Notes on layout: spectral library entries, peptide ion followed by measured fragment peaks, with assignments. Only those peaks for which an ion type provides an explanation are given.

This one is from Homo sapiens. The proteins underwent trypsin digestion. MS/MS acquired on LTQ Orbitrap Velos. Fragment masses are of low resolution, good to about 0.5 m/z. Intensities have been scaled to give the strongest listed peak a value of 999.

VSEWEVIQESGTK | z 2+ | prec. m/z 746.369
- (298.16 : 109) = b3-H2O
- (316.15 : 83) = b3
- (392.30 : 168) = y4
- (502.34 : 90) = b4
- (521.23 : 291) = y5
- (613.29 : 331) = b5-H2O
- (631.42 : 494) = b5
- (649.40 : 711) = y6
- (650.39 : 142) = y6 isotope
- (653.39 : 185) = y11(2+)
- (762.50 : 999) = y7
- (763.48 : 141) = y7 isotope
- (825.42 : 103) = b7-H2O
- (843.46 : 294) = b7
- (861.56 : 654) = y8
- (862.50 : 161) = y8 isotope
- (972.62 : 136) = y9-H2O
- (973.64 : 102) = y9-H2O isotope
- (990.58 : 479) = y9
- (991.62 : 93) = y9 isotope
- (1100.63 : 145) = b9
- (1101.67 : 113) = b9 isotope
- (1176.71 : 269) = y10
- (1177.73 : 101) = y10 isotope
- (1187.62 : 120) = b10
Chance of being right: 0.99